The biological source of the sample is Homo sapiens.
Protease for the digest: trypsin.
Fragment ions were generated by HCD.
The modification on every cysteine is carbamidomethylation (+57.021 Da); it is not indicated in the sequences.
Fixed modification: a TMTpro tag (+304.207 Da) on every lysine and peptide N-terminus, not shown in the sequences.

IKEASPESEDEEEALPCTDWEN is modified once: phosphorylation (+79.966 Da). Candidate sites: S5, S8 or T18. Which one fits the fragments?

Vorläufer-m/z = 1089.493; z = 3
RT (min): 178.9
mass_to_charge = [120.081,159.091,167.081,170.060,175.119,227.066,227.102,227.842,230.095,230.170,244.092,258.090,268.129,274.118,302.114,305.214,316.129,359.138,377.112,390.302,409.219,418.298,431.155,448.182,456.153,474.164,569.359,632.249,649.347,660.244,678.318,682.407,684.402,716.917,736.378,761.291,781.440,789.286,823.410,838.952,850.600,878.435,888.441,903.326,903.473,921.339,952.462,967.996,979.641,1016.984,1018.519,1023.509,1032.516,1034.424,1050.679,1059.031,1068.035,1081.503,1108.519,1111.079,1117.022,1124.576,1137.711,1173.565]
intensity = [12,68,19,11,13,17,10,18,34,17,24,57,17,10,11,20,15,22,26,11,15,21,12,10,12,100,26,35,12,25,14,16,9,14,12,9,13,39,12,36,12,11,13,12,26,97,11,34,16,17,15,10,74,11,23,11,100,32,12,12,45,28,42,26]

It is S8, and not S5, that fits b5 2+ at 569.359, b7 2+ at 682.407 and b5 at 1137.711. Fits S8, not T18: y7 at 921.339, b13 2+ at 1081.503 and b14 2+ at 1117.022. site: S8 | peptide: IKEASPES[Phospho]EDEEEALPCTDWEN.

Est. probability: 99%
Ions assigned: imm(W) at 159.09; int(PE) at 227.10; int(PC-CO) at 230.10; y2-H2O at 244.09; int(PC) at 258.09; int(DW-CO) at 274.12; int(DW) at 302.11; intact tag at 305.21; int(WE) at 316.13; int(PCT) at 359.14; int(CTD) at 377.11; a1 at 390.30; b1 at 418.30; y3-NH3 at 431.16; y3 at 448.18; int(PCTD) at 474.16; b5 2+ at 569.36; int(PCTDW) at 660.24; b7 2+ at 682.41; b8-H3PO4 2+ at 716.92; b9-H3PO4 2+ at 781.44; int(PCTDWE) at 789.29; b10-H3PO4 2+ at 838.95; b2 at 850.60; y7-H2O at 903.33; b11-H3PO4 2+ at 903.47; y7 at 921.34; b11 2+ at 952.46; b12-H3PO4 2+ at 968.00; b3 at 979.64; b12 2+ at 1016.98; b13-H3PO4 2+ at 1032.52; y8 at 1034.42; b4 at 1050.68; b14-H3PO4 2+ at 1068.04; b13 2+ at 1081.50; b14-NH3 2+ at 1108.52; b14 2+ at 1117.02; b15-H3PO4 2+ at 1124.58; b5 at 1137.71; b15 2+ at 1173.57